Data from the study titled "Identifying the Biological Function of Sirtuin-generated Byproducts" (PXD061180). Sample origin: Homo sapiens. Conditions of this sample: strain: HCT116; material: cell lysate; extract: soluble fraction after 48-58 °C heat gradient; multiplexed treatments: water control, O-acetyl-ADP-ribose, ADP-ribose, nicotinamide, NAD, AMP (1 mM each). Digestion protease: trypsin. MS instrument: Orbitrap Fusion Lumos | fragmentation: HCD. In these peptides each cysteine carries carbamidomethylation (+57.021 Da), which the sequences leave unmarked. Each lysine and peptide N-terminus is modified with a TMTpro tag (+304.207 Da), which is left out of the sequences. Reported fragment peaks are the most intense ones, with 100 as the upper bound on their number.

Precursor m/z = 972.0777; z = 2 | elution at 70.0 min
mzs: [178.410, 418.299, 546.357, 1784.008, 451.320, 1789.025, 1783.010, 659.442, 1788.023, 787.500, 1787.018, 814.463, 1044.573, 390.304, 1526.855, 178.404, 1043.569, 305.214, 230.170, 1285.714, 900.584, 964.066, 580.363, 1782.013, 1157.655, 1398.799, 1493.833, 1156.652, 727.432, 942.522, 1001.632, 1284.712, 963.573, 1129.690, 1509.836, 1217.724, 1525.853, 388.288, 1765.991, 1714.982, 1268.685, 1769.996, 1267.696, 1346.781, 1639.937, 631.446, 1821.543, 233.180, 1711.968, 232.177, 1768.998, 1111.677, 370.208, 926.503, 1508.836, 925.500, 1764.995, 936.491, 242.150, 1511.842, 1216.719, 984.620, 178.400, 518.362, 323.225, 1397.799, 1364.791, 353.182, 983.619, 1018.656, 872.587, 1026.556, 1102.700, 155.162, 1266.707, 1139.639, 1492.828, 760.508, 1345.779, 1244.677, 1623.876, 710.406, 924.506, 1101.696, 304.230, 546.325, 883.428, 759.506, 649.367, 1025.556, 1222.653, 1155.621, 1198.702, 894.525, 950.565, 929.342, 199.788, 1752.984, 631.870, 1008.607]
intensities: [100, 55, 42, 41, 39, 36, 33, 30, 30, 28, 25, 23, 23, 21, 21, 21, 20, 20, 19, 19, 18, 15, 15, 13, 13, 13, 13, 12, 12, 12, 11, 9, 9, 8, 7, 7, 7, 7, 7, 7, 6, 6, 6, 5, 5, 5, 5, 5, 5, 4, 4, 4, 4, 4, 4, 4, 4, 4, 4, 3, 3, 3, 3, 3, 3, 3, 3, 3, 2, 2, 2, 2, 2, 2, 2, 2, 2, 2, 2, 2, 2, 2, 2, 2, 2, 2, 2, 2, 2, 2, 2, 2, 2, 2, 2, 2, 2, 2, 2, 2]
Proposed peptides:
  IQIQLTQSFEK - 99%
Modified residues: only the fixed ones
Molecular formula: C76[13C]14H149N17[15N]4O25
Error: +1.2 ppm
Share of listed intensity explained: 49%
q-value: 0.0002
Taxon: Homo sapiens
Observed mass: 1942.141 Da
Stretches of unproven order: none
Peaks accounted for:
242.15 QI internal
305.21 tag ion
370.21 QIQ internal
390.30 a1
418.30 b1
451.32 y1
518.36 a2
546.36 b2
580.36 y2
631.45 a3
659.44 b3
710.41 y3-NH3
727.43 y3
759.51 a4
787.50 b4
814.46 y4
872.59 a5
900.58 b5
924.51 y5-H2O
925.50 y5-NH3
926.50 y5-NH3 isotope
942.52 y5
963.57 precursor-NH3 2+
964.07 precursor-NH3 2+ isotope
983.62 b6-H2O
1001.63 b6
1025.56 y6-H2O
1026.56 y6-H2O isotope
1043.57 y6
1044.57 y6 isotope
1101.70 a7
1102.70 a7 isotope
1111.68 b7-H2O
1129.69 b7
1156.65 y7
1157.66 y7 isotope
1198.70 b8-H2O
1216.72 b8
1266.71 y8-H2O
1267.70 y8-NH3
1284.71 y8
1345.78 b9-H2O
1397.80 y9
1492.83 b10
1508.84 y10-NH3
1525.85 y10